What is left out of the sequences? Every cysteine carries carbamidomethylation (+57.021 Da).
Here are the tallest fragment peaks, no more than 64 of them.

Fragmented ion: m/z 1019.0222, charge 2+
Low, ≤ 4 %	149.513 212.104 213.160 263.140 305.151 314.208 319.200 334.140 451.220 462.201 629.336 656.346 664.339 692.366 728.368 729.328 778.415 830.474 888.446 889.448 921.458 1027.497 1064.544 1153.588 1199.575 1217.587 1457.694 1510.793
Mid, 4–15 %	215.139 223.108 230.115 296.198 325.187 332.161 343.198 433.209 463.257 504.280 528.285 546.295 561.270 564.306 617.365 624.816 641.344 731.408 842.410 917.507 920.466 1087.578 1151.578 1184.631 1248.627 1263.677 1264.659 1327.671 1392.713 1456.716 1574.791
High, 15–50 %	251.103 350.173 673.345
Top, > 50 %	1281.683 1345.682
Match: SYVLTQPPSM[Oxidation]SVNLGQTAK - 99%
Chemical formula: C88H145N23O30S | Precursor error: +2.5 ppm | Matched intensity: 85% | Observed mass: 2036.030 Da | Specificity: one end was not made by the enzyme
What each peak is:
212.104 → int(TQ-H2O)
213.160 → int(VL)
215.139 → int(LT)
223.108 → a2
230.115 → int(TQ)
251.103 → b2
263.140 → int(YV)
296.198 → int(VLT-H2O)
314.208 → int(VLT)
319.200 → y3
325.187 → int(LTQ-H2O)
332.161 → b3-H2O
343.198 → int(LTQ)
350.173 → b3
463.257 → b4
504.280 → y5
546.295 → b5-H2O
564.306 → b5
617.365 → y6
624.816 → y12^2
641.344 → y13-CH4SO^2
664.339 → y13-H2O^2
673.345 → y13^2
692.366 → b6
728.368 → y14-H2O^2
731.408 → y7
830.474 → y8
917.507 → y9
1064.544 → y10
1087.578 → y11-CH4SO
1151.578 → y11
1184.631 → y12-CH4SO
1248.627 → y12
1281.683 → y13-CH4SO
1327.671 → y13-H2O
1345.682 → y13
1456.716 → y14-NH3
1510.793 → y15-CH4SO
1574.791 → y15

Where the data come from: Source species: Ursus arctos arctos. Experimental condition: material: blood plasma (EDTA); extract: 50K MWCO filter permeate. Peptides were generated by digestion with trypsin. Fragmentation by HCD; spectra measured on Q Exactive HF.